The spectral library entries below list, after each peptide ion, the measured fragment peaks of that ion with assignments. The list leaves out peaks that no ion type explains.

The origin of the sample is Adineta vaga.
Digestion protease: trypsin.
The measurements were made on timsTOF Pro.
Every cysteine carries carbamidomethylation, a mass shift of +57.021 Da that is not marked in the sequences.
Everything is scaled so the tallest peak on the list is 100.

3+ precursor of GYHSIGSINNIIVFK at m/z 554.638
| 294.182 | 30 | (y2);
| 342.179 | 12 | (internal INN);
| 358.158 | 18 | (b3);
| 393.246 | 46 | (y3);
| 506.334 | 45 | (y4);
| 522.252 | 8 | (b10++);
| 597.288 | 12 | (b6-H2O);
| 615.286 | 30 | (b6);
| 619.416 | 35 | (y5);
| 674.322 | 15 | (a7);
| 684.312 | 48 | (b7-H2O);
| 702.322 | 100 | (b7);
| 716.432 | 8 | (y6-NH3);
| 733.460 | 54 | (y6);
| 797.395 | 29 | (b8-H2O);
| 830.479 | 53 | (y7-NH3);
| 847.502 | 49 | (y7);
| 929.456 | 28 | (b9);
| 960.570 | 8 | (y8);
| 1043.481 | 9 | (b10);
| 1156.572 | 19 | (b11)
Confidence in the match: very strong

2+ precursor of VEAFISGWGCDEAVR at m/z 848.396
| 201.123 | 3 | (a2);
| 229.119 | 6 | (b2);
| 300.156 | 21 | (b3);
| 332.199 | 4 | (internal AFI);
| 348.158 | 8 | (internal EAF);
| 419.232 | 18 | (a4);
| 444.223 | 3 | (internal ISGW);
| 447.226 | 34 | (b4);
| 461.242 | 6 | (internal EAFI);
| 474.269 | 4 | (y4);
| 532.315 | 22 | (a5);
| 560.311 | 41 | (b5);
| 629.329 | 7 | (b6-H2O);
| 647.340 | 7 | (b6);
| 686.353 | 3 | (b7-H2O);
| 704.363 | 9 | (b7);
| 749.328 | 16 | (y6);
| 798.859 | 4 | (y14++);
| 806.347 | 63 | (y7);
| 862.446 | 3 | (a8);
| 890.445 | 16 | (b8);
| 992.430 | 30 | (y8);
| 1049.445 | 61 | (y9);
| 1136.479 | 100 | (y10);
| 1249.566 | 33 | (y11);
| 1396.627 | 3 | (y12);
| 1467.671 | 26 | (y13);
| 1695.781 | 77 | (precursor)
Confidence in the match: very strong